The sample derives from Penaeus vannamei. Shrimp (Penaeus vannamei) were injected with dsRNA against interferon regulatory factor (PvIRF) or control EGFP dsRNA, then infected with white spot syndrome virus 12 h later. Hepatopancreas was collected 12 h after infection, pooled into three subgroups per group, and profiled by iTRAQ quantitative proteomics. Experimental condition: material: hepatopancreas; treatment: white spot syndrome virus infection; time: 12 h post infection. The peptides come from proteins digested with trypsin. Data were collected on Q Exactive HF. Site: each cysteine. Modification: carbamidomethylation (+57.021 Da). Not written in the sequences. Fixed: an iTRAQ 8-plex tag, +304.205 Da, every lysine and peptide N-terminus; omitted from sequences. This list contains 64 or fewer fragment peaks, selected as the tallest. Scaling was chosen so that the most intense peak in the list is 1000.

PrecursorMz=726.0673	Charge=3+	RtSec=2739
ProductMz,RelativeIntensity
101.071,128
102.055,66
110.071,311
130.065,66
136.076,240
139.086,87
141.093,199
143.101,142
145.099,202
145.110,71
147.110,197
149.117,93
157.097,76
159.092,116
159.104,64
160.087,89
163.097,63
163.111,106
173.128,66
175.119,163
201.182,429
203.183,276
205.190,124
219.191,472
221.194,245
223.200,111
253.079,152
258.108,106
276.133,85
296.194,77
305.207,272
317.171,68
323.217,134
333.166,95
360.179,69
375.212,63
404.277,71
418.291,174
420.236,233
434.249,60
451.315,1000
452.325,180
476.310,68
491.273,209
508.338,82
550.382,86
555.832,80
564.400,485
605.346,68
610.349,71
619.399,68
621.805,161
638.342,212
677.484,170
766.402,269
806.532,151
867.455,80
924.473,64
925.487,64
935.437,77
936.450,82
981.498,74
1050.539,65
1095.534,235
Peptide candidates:
1) DAFQTGGNFQEILK | 99%
Modifications: only the fixed ones; Molecular formula: C84[13C]14H154N24[15N]2O29; Calculated mass: 2175.1785 Da; Precursor error: +0.7 ppm; Share of listed intensity explained: 35%; Bond coverage: 12 of 13; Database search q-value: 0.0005; Protein: Serine protease-like protein 3 (C7M84_025304, A0A423TYK1); Protein positions: 375-388; Measured neutral mass: 2175.180 Da
Interpreted peaks: 101.071 = immonium Q, 102.055 = immonium E, 420.236 = b(1), 451.315 = y(1), 491.273 = b(2), 564.400 = y(2), 610.349 = a(3), 638.342 = b(3), 677.484 = y(3), 766.402 = b(4), 806.532 = y(4), 867.455 = b(5), 924.473 = b(6), 981.498 = b(7), 1095.534 = b(8)